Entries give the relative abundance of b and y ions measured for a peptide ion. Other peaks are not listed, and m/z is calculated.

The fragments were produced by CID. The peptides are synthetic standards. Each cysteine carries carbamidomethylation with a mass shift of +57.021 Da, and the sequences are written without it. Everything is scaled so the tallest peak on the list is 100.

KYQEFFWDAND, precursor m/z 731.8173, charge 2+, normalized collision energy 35
[248.09, 25.5] <y(2)>
[292.17, 3.1] <b(2)>
[319.12, 11.2] <y(3)>
[420.22, 12.2] <b(3)>
[422.21, 1.0] <b(6)^2+>
[434.15, 24.5] <y(4)>
[515.25, 4.1] <b(7)^2+>
[549.27, 30.6] <b(4)>
[572.76, 3.1] <b(8)^2+>
[608.28, 19.4] <b(9)^2+>
[620.23, 76.5] <y(5)>
[665.30, 58.2] <b(10)^2+>
[696.34, 96.9] <b(5)>
[767.30, 50.0] <y(6)>
[843.40, 100.0] <b(6)>
[914.37, 20.4] <y(7)>
[1029.48, 87.7] <b(7)>
[1043.41, 10.2] <y(8)>
[1144.51, 25.5] <b(8)>
[1171.47, 4.1] <y(9)>
[1215.55, 53.1] <b(9)>

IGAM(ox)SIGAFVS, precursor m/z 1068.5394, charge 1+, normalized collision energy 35
[389.19, 6.0] <b(4)>
[476.22, 5.0] <b(5)>
[589.30, 10.0] <b(6)>
[593.33, 5.0] <y(6)>
[646.32, 4.0] <b(7)>
[680.36, 5.0] <y(7)>
[717.36, 15.0] <b(8)>
[827.40, 3.0] <y(8)>
[864.43, 42.0] <b(9)>
[898.43, 2.0] <y(9)>
[963.50, 100.0] <b(10)>

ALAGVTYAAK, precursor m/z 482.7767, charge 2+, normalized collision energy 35
[185.13, 26.0] <b(2)>
[218.15, 1.0] <y(2)>
[256.17, 9.0] <b(3)>
[289.19, 2.0] <y(3)>
[313.19, 4.0] <b(4)>
[390.72, 11.0] <y(8)^2+>
[412.26, 14.0] <b(5)>
[447.26, 4.0] <y(9)^2+>
[452.25, 6.0] <y(4)>
[513.30, 4.0] <b(6)>
[553.30, 28.0] <y(5)>
[652.37, 9.0] <y(6)>
[676.37, 1.0] <b(7)>
[709.39, 33.0] <y(7)>
[747.40, 2.0] <b(8)>
[780.43, 100.0] <y(8)>
[818.44, 3.0] <b(9)>

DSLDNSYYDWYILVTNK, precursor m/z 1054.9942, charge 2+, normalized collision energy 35
[316.15, 1.1] <b(3)>
[362.20, 38.9] <y(3)>
[431.18, 8.4] <b(4)>
[461.27, 33.7] <y(4)>
[545.22, 3.2] <b(5)>
[574.36, 53.7] <y(5)>
[576.31, 2.1] <y(9)^2+>
[632.25, 6.3] <b(6)>
[657.84, 2.1] <y(10)^2+>
[687.44, 37.9] <y(6)>
[795.32, 13.7] <b(7)>
[839.91, 3.2] <y(13)^2+>
[850.50, 49.5] <y(7)>
[897.42, 7.4] <y(14)^2+>
[953.96, 11.6] <y(15)^2+>
[958.38, 10.5] <b(8)>
[997.48, 8.4] <y(16)^2+>
[1036.58, 100.0] <y(8)>
[1073.41, 12.6] <b(9)>
[1151.61, 49.5] <y(9)>
[1259.49, 10.5] <b(10)>
[1314.67, 74.8] <y(10)>
[1422.55, 14.7] <b(11)>
[1477.74, 35.8] <y(11)>
[1535.63, 17.9] <b(12)>
[1564.77, 16.8] <y(12)>
[1648.72, 23.2] <b(13)>
[1678.81, 13.7] <y(13)>
[1747.79, 37.9] <b(14)>
[1793.84, 8.4] <y(14)>
[1848.83, 7.4] <b(15)>

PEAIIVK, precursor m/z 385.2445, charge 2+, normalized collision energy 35
[147.11, 25.6] <y(1)>
[227.10, 51.3] <b(2)>
[236.68, 2.6] <y(4)^2+>
[246.18, 15.4] <y(2)>
[272.20, 7.7] <y(5)^2+>
[298.14, 28.2] <b(3)>
[336.72, 12.8] <y(6)^2+>
[359.27, 7.7] <y(3)>
[411.22, 15.4] <b(4)>
[472.35, 12.8] <y(4)>
[524.31, 25.6] <b(5)>
[543.39, 100.0] <y(5)>
[623.38, 23.1] <b(6)>
[672.43, 46.1] <y(6)>

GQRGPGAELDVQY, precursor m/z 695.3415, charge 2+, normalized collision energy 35
[310.14, 12.0] <y(2)>
[342.19, 4.0] <b(3)>
[399.21, 3.0] <b(4)>
[409.21, 5.0] <y(3)>
[491.24, 8.0] <b(10)^2+>
[524.24, 3.0] <y(4)>
[540.78, 17.0] <b(11)^2+>
[553.28, 3.0] <b(6)>
[602.80, 4.0] <y(11)^2+>
[604.80, 100.0] <b(12)^2+>
[624.32, 13.0] <b(7)>
[637.32, 17.0] <y(5)>
[666.83, 9.0] <y(12)^2+>
[753.36, 11.0] <b(8)>
[766.36, 5.0] <y(6)>
[837.40, 1.0] <y(7)>
[866.45, 20.0] <b(9)>
[981.47, 24.0] <b(10)>
[991.47, 2.0] <y(9)>
[1048.49, 5.0] <y(10)>
[1080.54, 51.0] <b(11)>
[1204.60, 3.0] <y(11)>

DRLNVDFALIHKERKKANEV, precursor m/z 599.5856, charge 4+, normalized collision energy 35
[272.14, 3.0] <b(2)>
[299.67, 2.0] <b(5)^2+>
[357.18, 3.0] <b(6)^2+>
[361.17, 1.0] <y(3)>
[385.22, 2.0] <b(3)>
[413.57, 5.0] <y(10)^3+>
[422.75, 5.0] <y(7)^2+>
[430.72, 5.0] <b(7)^2+>
[432.21, 2.0] <y(4)>
[451.27, 7.0] <y(11)^3+>
[466.24, 12.0] <b(8)^2+>
[487.27, 4.0] <y(8)^2+>
[488.96, 15.0] <y(12)^3+>
[499.26, 24.0] <b(4)>
[512.64, 26.0] <y(13)^3+>
[517.95, 3.0] <b(13)^3+>
[522.78, 11.0] <b(9)^2+>
[551.32, 15.0] <y(9)^2+>
[560.30, 4.0] <y(5)>
[561.66, 100.0] <y(14)^3+>
[612.68, 3.0] <b(15)^3+>
[619.85, 29.0] <y(10)^2+>
[633.03, 3.0] <y(16)^3+>
[647.85, 3.0] <b(11)^2+>
[655.38, 3.0] <b(16)^3+>
[671.04, 2.0] <y(17)^3+>
[676.39, 75.0] <y(11)^2+>
[679.06, 8.0] <b(17)^3+>
[688.40, 2.0] <y(6)>
[708.74, 3.0] <y(18)^3+>
[711.90, 6.0] <b(12)^2+>
[713.36, 60.0] <b(6)>
[717.07, 15.0] <b(18)^3+>
[732.94, 85.0] <y(12)^2+>
[760.09, 23.0] <b(19)^3+>
[760.77, 40.0] <y(19)^3+>
[768.45, 73.0] <y(13)^2+>
[776.42, 2.0] <b(13)^2+>
[841.99, 51.0] <y(14)^2+>
[844.50, 4.0] <y(7)>
[860.43, 17.0] <b(7)>
[899.50, 20.0] <y(15)^2+>
[931.46, 20.0] <b(8)>
[973.54, 2.0] <y(8)>
[982.56, 2.0] <b(16)^2+>
[1044.55, 7.0] <b(9)>
[1157.63, 1.0] <b(10)>

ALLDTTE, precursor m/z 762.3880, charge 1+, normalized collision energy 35
[249.11, 4.0] <y(2)>
[298.21, 3.0] <b(3)>
[350.16, 6.0] <y(3)>
[413.24, 23.0] <b(4)>
[465.18, 21.0] <y(4)>
[514.29, 76.0] <b(5)>
[578.27, 35.0] <y(5)>
[615.33, 100.0] <b(6)>
[691.35, 2.0] <y(6)>

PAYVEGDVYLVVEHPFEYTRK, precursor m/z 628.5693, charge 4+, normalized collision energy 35
[284.17, 1.0] <y(4)^2+>
[332.16, 8.0] <b(3)>
[431.23, 2.0] <b(4)>
[468.91, 7.0] <y(11)^3+>
[470.75, 3.0] <y(7)^2+>
[506.61, 11.0] <y(12)^3+>
[539.28, 9.0] <y(8)^2+>
[560.27, 3.0] <b(5)>
[560.96, 15.0] <y(13)^3+>
[567.32, 2.0] <y(4)>
[593.99, 3.0] <y(14)^3+>
[617.29, 8.0] <b(6)>
[651.34, 1.0] <y(16)^3+>
[653.33, 63.0] <y(10)^2+>
[694.35, 2.0] <y(17)^3+>
[696.37, 2.0] <y(5)>
[702.87, 100.0] <y(11)^2+>
[727.37, 5.0] <y(18)^3+>
[732.32, 15.0] <b(7)>
[759.41, 55.0] <y(12)^2+>
[781.73, 8.0] <y(19)^3+>
[786.39, 2.0] <b(14)^2+>
[805.41, 3.0] <y(20)^3+>
[831.39, 24.0] <b(8)>
[834.92, 2.0] <b(15)^2+>
[840.94, 37.0] <y(13)^2+>
[843.44, 2.0] <y(6)>
[890.48, 2.0] <y(14)^2+>
[940.49, 2.0] <y(7)>
[972.97, 1.0] <b(17)^2+>
[976.50, 3.0] <y(16)^2+>
[994.45, 24.0] <b(9)>
[1041.02, 3.0] <y(17)^2+>
[1107.54, 7.0] <b(10)>
[1206.60, 1.0] <b(11)>

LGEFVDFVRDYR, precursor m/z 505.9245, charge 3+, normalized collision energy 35
[171.11, 6.0] <b(2)>
[300.16, 5.0] <b(3)>
[338.18, 28.0] <y(2)>
[354.69, 2.0] <y(5)^2+>
[428.23, 9.0] <y(6)^2+>
[447.22, 5.0] <b(4)>
[453.21, 1.0] <y(3)>
[485.74, 13.0] <y(7)^2+>
[535.27, 25.0] <y(8)^2+>
[546.29, 2.0] <b(5)>
[589.80, 11.0] <b(10)^2+>
[609.31, 34.0] <y(4)>
[661.32, 2.0] <b(6)>
[673.33, 38.0] <y(10)^2+>
[701.84, 100.0] <y(11)^2+>

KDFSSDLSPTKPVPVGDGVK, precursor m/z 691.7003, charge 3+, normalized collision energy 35
[244.13, 2.0] <b(2)>
[303.20, 10.0] <y(3)>
[336.19, 3.0] <y(7)^2+>
[391.20, 2.0] <b(3)>
[434.25, 3.0] <y(9)^2+>
[475.25, 4.0] <y(5)>
[478.23, 3.0] <b(4)>
[489.23, 1.0] <b(9)^2+>
[498.30, 5.0] <y(10)^2+>
[539.76, 1.0] <b(10)^2+>
[565.26, 3.0] <b(5)>
[574.32, 1.0] <y(6)>
[597.35, 19.0] <y(12)^2+>
[603.80, 2.0] <b(11)^2+>
[640.86, 6.0] <y(13)^2+>
[652.33, 3.0] <b(12)^2+>
[671.37, 39.0] <y(7)>
[680.29, 42.0] <b(6)>
[697.41, 8.0] <y(14)^2+>
[701.86, 2.0] <b(13)^2+>
[754.92, 2.0] <y(15)^2+>
[770.44, 3.0] <y(8)>
[793.37, 9.0] <b(7)>
[798.44, 8.0] <y(16)^2+>
[799.92, 3.0] <b(15)^2+>
[828.44, 3.0] <b(16)^2+>
[841.95, 16.0] <y(17)^2+>
[867.49, 80.0] <y(9)>
[880.40, 21.0] <b(8)>
[885.95, 24.0] <b(17)^2+>
[914.46, 4.0] <b(18)^2+>
[915.49, 41.0] <y(18)^2+>
[963.99, 15.0] <b(19)^2+>
[973.00, 100.0] <y(19)^2+>
[977.46, 3.0] <b(9)>
[995.59, 3.0] <y(10)>
[1078.51, 17.0] <b(10)>
[1096.64, 2.0] <y(11)>
[1193.69, 4.0] <y(12)>
[1206.60, 6.0] <b(11)>

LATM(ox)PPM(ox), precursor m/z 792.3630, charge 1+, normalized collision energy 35
[263.11, 6.0] <y(2)>
[360.16, 100.0] <y(3)>
[507.19, 7.0] <y(4)>
[530.26, 4.0] <b(5)>
[608.24, 8.0] <y(5)>

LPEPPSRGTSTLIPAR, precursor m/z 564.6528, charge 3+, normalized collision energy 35
[211.14, 5.6] <b(2)>
[340.19, 13.5] <b(3)>
[343.21, 10.1] <y(3)>
[456.29, 7.9] <y(4)>
[468.25, 1.1] <b(9)^2+>
[569.38, 2.2] <y(5)>
[618.83, 5.6] <b(12)^2+>
[628.36, 10.1] <y(12)^2+>
[670.42, 1.1] <y(6)>
[675.37, 3.4] <b(13)^2+>
[676.89, 100.0] <y(13)^2+>
[741.41, 61.8] <y(14)^2+>
[757.46, 1.1] <y(7)>
[789.93, 19.1] <y(15)^2+>